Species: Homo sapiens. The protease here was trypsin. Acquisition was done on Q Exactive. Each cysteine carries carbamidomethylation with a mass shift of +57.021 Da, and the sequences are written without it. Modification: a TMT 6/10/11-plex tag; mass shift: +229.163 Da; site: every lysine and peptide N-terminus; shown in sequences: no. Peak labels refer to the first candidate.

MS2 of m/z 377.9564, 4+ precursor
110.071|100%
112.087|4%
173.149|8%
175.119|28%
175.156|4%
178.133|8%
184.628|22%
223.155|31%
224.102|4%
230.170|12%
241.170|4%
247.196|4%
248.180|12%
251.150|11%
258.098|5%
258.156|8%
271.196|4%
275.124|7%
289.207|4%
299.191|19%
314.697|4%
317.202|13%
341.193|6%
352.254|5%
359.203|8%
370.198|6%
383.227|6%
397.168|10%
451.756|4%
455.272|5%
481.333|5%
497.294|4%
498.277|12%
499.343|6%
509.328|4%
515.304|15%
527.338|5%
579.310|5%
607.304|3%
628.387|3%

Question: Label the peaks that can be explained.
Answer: 110.071 is immonium H; 223.155 is int(IH-CO); 175.119 is y1; 515.304 is y4; 498.277 is y4-NH3; 230.170 is intact tag; 251.150 is int(IH); 397.168 is b1; 258.156 is y4++; 275.124 is int(HH); 341.193 is int(PSR); 383.227 is y6++; 579.310 is a3; 509.328 is b3-H3PO4; 314.697 is y5++; 112.087 is immonium R-NH3; 497.294 is y4-H2O; 451.756 is y7++; 628.387 is y5; 607.304 is b3

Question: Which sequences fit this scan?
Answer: S(ph)PIHHIPSRR (very strong)

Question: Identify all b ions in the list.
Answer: b1 and b3.